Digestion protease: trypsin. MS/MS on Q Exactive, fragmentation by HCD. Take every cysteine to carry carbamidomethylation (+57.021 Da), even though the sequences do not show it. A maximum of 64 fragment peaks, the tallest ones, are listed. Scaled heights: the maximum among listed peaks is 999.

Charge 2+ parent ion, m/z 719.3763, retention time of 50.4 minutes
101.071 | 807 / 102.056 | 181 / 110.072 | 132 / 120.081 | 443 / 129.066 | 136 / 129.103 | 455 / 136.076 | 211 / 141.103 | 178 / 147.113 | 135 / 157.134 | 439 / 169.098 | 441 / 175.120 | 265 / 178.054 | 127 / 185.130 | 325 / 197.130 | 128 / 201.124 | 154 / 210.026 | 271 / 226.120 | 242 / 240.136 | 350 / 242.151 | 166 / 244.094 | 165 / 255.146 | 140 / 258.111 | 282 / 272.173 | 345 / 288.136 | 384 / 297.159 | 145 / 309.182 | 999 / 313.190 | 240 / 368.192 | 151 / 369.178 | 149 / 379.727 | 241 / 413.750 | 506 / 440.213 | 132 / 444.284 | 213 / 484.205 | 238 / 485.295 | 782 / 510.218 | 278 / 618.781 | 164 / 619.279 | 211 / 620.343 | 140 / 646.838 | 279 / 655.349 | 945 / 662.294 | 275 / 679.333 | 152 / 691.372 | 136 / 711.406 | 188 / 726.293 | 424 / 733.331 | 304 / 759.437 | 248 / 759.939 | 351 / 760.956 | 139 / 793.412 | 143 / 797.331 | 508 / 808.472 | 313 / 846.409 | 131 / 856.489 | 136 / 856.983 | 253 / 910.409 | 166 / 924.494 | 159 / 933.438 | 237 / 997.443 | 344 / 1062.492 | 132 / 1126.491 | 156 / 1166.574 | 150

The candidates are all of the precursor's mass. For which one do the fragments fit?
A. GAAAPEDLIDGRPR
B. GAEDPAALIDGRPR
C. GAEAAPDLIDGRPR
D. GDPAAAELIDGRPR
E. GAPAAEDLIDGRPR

Final answer: E, GAPAAEDLIDGRPR. The matched b and y ions number 8 for A, 8 for B, 8 for C, 5 for D and 10 for E.

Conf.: 0.99
Marked peaks: [(655.35, "y12^2+"), (101.07, "a2"), (485.30, "y4"), (413.75, "y7^2+"), (240.14, "internal APA"), (272.17, "y2"), (808.47, "y7-H2O"), (646.84, "y12-NH3^2+"), (175.12, "y1"), (226.12, "b3"), (484.21, "internal PAAED"), (102.06, "Imm-E"), (924.49, "y8-NH3"), (368.19, "b5"), (1166.57, "b12"), (369.18, "internal PAAE"), (297.16, "b4"), (255.15, "y2-NH3"), (129.07, "b2")]